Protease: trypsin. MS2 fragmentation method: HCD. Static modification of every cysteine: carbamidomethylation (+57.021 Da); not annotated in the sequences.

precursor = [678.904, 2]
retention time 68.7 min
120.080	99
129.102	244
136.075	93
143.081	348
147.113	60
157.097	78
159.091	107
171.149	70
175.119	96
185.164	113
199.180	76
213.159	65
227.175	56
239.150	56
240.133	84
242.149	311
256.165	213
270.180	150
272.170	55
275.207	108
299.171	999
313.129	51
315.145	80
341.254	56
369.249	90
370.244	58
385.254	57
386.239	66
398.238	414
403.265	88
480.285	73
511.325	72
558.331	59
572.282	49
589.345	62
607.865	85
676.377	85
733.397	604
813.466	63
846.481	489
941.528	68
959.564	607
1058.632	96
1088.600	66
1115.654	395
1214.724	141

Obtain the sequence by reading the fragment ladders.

At charge 2+, a precursor m/z of 678.904 gives a neutral mass of 1355.793 Da.

y ladder (C-terminus first), start = water + proton (19.018):
y1 147.113: +128.095 = K
y2 275.207: +128.094 = K
y3 403.265: +128.058 = Q
y4 589.345: +186.080 = W
y5 676.377: +87.032 = S
y6 733.397: +57.020 = G
y7 846.481: +113.084 = L/I
y8 959.564: +113.083 = L/I
y9 1058.632: +99.068 = V
y10 1115.654: +57.022 = G
y11 1214.724: +99.070 = V
Whole peptide (MH+) minus the last y ion: 142.08 = maybe A + A

b series, read from the N-terminus, beginning at a proton (1.007):
b? 143.081: +142.074 = maybe A + A
b? 242.149: +99.068 = V
b? 299.171: +57.022 = G
b? 398.238: +99.067 = V
b? 511.325: +113.087 = L/I

What the steps support is <gap 142.074>VGVLLGSWQKK; they leave the rest open. L stands for leucine or isoleucine, which have the same mass.

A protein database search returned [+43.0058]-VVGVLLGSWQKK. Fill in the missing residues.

[+43.0058]-V weighs 142.074, for the gap of 142.074.
Whole peptide: calculated 1355.793 Da, measured 1355.793.

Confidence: 99%
Assigned peaks: 299.171 = b3, 959.564 = y8, 733.397 = y6, 846.481 = y7, 398.238 = b4, 1115.654 = y10, 143.081 = b1, 242.149 = b2, 129.102 = y1-H2O, 256.165 = internal VGV, 270.180 = internal GVL, 1214.724 = y11, 185.164 = internal VL-CO, 275.207 = y2, 159.091 = immonium W, 1058.632 = y9, 369.249 = internal VGVL, 403.265 = y3, 676.377 = y5, 607.865 = y11++, 315.145 = internal WQ, 157.097 = internal VG, 199.180 = internal LL-CO, 480.285 = y8++, 511.325 = b5, 386.239 = y3-NH3, 213.159 = internal VL, 589.345 = y4, 147.113 = y1, 558.331 = y10++, 370.244 = a4, 385.254 = y3-H2O, 227.175 = internal LL